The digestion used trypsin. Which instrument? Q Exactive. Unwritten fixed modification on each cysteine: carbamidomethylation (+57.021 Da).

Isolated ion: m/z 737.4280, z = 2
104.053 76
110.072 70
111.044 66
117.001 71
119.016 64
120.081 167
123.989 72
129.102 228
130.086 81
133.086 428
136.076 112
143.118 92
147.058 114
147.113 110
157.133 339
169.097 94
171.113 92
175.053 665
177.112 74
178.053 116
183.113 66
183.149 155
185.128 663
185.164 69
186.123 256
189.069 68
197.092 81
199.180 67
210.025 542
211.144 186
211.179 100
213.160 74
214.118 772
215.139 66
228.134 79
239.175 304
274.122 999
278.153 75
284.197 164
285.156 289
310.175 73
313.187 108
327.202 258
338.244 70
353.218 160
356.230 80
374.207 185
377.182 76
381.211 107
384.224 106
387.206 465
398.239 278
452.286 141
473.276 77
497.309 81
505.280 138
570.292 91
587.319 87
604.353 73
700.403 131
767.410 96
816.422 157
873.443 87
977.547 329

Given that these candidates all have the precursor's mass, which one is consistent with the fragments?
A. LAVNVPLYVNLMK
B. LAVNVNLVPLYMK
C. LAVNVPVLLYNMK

Answer: A

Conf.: secure
Fragment ions:
y1 147.113
y2 278.153
y4 505.280
y5 604.353
y6 767.410
y8 977.547
b2 185.128
b3 284.197
b4 398.239
b5 497.309
y1-H2O 129.102
y1-NH3 130.086
y3-NH3 374.207
y5-NH3 587.319
b4-NH3 381.211
a2 157.133
internal-AVN 285.156
internal-VNV 313.187
internal-VNL 327.202
internal-YVN 377.182
internal-AVNV 384.224
internal-VPLY 473.276
internal-PLYVNL 700.403
imm M 104.053
imm Y 136.076